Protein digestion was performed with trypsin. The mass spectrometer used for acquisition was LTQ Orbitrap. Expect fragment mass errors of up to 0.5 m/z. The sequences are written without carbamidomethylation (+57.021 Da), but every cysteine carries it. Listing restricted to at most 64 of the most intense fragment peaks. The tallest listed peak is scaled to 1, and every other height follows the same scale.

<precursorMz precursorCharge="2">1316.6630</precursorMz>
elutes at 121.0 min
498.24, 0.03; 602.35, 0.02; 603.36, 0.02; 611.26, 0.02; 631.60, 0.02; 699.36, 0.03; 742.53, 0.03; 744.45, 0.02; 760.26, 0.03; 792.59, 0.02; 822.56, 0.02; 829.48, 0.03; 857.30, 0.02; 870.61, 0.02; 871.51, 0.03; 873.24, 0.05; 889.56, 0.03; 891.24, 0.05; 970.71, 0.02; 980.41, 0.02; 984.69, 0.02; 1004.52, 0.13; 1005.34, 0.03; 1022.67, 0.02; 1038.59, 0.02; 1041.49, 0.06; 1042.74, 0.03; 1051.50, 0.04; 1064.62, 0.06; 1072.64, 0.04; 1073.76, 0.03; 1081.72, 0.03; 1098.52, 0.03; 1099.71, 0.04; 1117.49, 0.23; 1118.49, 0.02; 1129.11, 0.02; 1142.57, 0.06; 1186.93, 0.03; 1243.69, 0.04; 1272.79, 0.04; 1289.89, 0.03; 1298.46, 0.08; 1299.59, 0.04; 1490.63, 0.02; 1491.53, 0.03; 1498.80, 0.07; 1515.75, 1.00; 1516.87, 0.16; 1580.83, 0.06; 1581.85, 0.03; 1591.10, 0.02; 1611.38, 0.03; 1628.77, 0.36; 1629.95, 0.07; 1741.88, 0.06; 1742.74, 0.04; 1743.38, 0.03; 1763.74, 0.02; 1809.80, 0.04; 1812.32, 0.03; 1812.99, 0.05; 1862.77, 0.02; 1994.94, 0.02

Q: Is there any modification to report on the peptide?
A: The answer is no.

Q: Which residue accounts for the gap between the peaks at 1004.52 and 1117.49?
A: Difference 112.97, in line with leucine or isoleucine (L/I) (residue mass 113.08).

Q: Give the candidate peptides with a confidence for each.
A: FIDEPFAAILPEFTGNGPNLDNLK
Conf.: firm, 99%
Close rivals: none found

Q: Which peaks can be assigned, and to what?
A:
  699.36 y6-NH3
  871.51 y16++
  1004.52 b9
  1005.34 b9 M+1
  1041.49 y10
  1064.62 y20++
  1117.49 b10
  1118.49 b10 M+1
  1129.11 y21++
  1142.57 y11
  1490.63 b13
  1515.75 y14
  1516.87 y14 M+1
  1628.77 y15
  1629.95 y15 M+1
  1741.88 y16
  1742.74 y16 M+1
  1812.99 y17

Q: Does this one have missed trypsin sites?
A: Zero.

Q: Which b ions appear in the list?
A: b9, b10 and b13.

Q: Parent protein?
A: D-arabinose dehydrogenase [NAD(P)+] heavy chain (ARA1, P38115), residues 320 to 343.

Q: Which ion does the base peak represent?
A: The m/z 1515.75 peak is y14, meaning the last 14 residues (PEFTGNGPNLDNLK), charge 1+.